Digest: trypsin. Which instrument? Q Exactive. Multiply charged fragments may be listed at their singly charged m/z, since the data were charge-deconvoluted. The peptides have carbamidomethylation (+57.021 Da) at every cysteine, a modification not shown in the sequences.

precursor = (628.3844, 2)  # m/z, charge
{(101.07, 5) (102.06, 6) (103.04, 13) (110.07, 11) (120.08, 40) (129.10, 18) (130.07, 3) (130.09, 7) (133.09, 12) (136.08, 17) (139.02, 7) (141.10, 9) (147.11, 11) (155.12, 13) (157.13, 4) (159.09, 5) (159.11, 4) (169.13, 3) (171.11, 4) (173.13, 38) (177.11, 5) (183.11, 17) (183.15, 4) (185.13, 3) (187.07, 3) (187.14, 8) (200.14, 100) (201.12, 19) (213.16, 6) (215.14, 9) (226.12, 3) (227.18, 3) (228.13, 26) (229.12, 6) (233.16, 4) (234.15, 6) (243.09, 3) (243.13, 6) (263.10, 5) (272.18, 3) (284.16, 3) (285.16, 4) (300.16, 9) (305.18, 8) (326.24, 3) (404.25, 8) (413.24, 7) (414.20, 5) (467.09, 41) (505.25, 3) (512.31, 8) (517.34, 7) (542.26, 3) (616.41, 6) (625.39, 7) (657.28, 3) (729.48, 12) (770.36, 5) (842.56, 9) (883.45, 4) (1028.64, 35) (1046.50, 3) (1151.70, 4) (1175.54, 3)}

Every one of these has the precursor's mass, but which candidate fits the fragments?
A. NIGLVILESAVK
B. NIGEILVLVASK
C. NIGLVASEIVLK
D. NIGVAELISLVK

NIGEILVLVASK, candidate B.

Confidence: very high
Fragment ions:
ion	m/z
imm. E	102.06
y1-18	129.10
y1-17	130.09
y1	147.11
a2	200.14
b2	228.13
y2	234.15
b3	285.16
internal IGE	300.16
y3	305.18
internal ILV	326.24
y4	404.25
internal IGEI	413.24
b4	414.20
y5	517.34
y6	616.41
y7	729.48
y8	842.56
y10	1028.64